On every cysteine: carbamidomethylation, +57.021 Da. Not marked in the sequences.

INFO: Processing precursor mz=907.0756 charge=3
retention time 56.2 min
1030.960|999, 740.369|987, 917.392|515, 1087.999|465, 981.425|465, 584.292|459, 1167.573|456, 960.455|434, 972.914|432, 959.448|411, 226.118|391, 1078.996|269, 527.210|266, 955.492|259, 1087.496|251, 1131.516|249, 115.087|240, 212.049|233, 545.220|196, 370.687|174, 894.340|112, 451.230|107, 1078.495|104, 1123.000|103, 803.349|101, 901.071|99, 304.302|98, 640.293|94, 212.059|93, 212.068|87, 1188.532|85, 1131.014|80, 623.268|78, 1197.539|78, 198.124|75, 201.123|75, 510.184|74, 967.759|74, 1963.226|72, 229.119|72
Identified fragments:
mz,ion
740.369,y6
370.687,y6^2
955.492,y8
1167.573,y10
584.292,y10^2
803.349,y13^2
917.392,y15^2
981.425,y16^2
1030.960,y17^2
1087.496,y18^2
1131.014,y19^2
229.119,b2
545.220,b5
972.914,y16-17^2
1078.495,y18-18^2
1078.996,y18-17^2
527.210,b5-18
640.293,b6-18
201.123,a2
901.071,p-17^3
1087.999,y18^2 isotope
1131.516,y19^2 isotope
Peptide: LDDNSIVQNNYCDPDSKPPENQR selected as M+1, very likely
PTMs: only the fixed ones; Monoisotopic mass: 2717.1987 Da; Intensity explained: 71%; Taxon: Homo sapiens; Measured neutral mass: 2718.205 Da (M+1 peak); Order taken from the database: L1-D2, D3-N4, Y11-D13, P14-D15, S16-K17, P18-R23

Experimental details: Sample organism: Homo sapiens. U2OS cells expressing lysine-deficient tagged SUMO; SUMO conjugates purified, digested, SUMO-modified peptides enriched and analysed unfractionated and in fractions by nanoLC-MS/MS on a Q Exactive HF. Sample details: strain: U2OS; material: cells; method: Q Exactive HF. The protein sample was treated with trypsin for digestion. Peptides were fragmented with HCD.